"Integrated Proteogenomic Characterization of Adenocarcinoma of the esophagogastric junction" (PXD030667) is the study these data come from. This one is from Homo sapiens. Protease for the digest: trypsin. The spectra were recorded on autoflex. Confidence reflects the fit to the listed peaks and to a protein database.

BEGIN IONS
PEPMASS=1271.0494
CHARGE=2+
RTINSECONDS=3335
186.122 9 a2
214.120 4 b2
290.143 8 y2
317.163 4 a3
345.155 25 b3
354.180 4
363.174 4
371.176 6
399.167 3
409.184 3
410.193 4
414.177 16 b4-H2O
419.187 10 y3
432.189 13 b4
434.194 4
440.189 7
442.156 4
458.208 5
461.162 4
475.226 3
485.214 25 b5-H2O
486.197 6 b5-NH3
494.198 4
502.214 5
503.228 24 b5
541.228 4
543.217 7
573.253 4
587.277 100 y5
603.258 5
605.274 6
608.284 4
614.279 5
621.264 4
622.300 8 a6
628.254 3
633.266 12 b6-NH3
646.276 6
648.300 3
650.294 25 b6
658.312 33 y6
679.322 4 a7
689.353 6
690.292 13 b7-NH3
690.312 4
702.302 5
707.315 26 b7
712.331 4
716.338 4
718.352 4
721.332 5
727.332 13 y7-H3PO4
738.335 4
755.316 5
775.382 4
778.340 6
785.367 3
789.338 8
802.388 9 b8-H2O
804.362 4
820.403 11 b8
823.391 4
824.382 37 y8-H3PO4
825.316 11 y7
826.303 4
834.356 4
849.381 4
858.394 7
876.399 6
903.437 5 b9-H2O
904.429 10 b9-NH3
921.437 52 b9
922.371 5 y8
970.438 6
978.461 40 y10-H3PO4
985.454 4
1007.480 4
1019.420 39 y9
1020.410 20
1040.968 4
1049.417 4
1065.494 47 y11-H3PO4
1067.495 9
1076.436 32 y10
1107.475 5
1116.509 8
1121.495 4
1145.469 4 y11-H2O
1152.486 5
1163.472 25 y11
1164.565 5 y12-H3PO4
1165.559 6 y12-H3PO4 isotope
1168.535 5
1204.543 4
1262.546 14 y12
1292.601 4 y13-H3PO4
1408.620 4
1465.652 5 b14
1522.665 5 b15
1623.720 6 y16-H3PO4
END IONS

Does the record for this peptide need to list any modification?
Yes, this peptide has phosphorylation on S18.

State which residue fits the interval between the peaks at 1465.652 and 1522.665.
The gap equals 57.013 and corresponds to glycine (G), which has a residue mass of 57.021.

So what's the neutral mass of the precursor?
Evaluating 2 × (m/z − 1.00728) gives 2540.084 Da.

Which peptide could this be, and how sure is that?
1) NVMSAFGLTDDQVSGPPS(+79.97)APAEDR (prob. 0.99)

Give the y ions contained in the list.
y2, y3, y5, y6, y7, y8, y9, y10, y11 and y12.

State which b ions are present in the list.
b2, b3, b4, b5, b6, b7, b8, b9, b14 and b15.